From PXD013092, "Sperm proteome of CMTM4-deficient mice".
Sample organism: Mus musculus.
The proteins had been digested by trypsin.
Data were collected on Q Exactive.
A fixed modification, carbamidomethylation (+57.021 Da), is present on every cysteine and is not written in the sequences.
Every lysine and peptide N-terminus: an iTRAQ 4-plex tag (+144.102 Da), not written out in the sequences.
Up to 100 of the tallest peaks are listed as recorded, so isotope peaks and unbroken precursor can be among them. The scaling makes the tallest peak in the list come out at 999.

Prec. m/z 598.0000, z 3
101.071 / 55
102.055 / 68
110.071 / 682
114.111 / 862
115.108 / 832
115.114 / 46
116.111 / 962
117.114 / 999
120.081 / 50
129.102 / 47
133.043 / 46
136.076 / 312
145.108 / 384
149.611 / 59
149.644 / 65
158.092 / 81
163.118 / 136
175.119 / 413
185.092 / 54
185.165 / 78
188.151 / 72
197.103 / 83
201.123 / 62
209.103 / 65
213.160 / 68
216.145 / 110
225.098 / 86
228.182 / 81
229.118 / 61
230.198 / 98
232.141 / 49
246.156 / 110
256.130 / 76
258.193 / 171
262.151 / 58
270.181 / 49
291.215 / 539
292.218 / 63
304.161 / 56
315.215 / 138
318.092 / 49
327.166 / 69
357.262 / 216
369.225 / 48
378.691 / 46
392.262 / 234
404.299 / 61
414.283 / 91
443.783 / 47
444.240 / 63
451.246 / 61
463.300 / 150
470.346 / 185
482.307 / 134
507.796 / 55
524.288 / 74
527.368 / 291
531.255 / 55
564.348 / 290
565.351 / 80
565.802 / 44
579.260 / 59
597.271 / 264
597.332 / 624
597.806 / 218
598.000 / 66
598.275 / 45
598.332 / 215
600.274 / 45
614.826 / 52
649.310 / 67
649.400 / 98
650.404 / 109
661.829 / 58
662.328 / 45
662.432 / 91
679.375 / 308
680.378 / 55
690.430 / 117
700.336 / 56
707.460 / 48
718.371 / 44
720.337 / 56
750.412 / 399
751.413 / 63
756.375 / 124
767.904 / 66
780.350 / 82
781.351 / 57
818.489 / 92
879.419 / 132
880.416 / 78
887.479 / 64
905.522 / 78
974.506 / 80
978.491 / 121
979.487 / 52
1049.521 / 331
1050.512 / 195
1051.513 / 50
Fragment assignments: 291.215 (y1 +K); 392.262 (y2 +T); 463.300 (y3 +A); 564.348 (y4 +T); 679.375 (y5 +D); 750.412 (y6 +A); 887.479 (y7 +H); 444.240 (y7^2); 974.506 (y8 +S); 661.829 (y11^2 +GYQ); 718.371 (y12^2 +I); 767.904 (y13^2 +V); 258.193 (b1 +I); 357.262 (b2 +V); 470.346 (b3 +I); 527.368 (b4 +G); 690.430 (b5 +Y); 818.489 (b6 +Q); 905.522 (b7 +S); 614.826 (b10^2 +HAD); 230.198 (a1); 662.432 (a5); 598.000 (prec^3); 185.165 (internal VI-CO); 197.103 (internal SH-CO); 209.103 (internal HA); 213.160 (internal VI); 225.098 (internal SH); 270.181 (internal VIG); 101.071 (imm(Q)); 110.071 (imm(H)); 136.076 (imm(Y)); 145.108 (tag ion); 114.111 (reporter ion); 115.108 (reporter ion); 115.114 (reporter ion); 116.111 (reporter ion); 117.114 (reporter ion); 292.218 (y1 isotope); 565.351 (y4 isotope); 662.328 (y11^2 isotope); 680.378 (y5 isotope); 751.413 (y6 isotope)
Peptide: IVIGYQSHADTATK (0.99)
Modified residues: only the fixed ones
Elemental formula: C74[13C]6H130N20[15N]2O24
Calculated monoisotopic mass: 1790.9770 Da
Explained intensity: 62%
Bonds covered: 13 of 13
Protein: Eukaryotic translation initiation factor 4E (Eif4e, P63073)
Residues: 193-206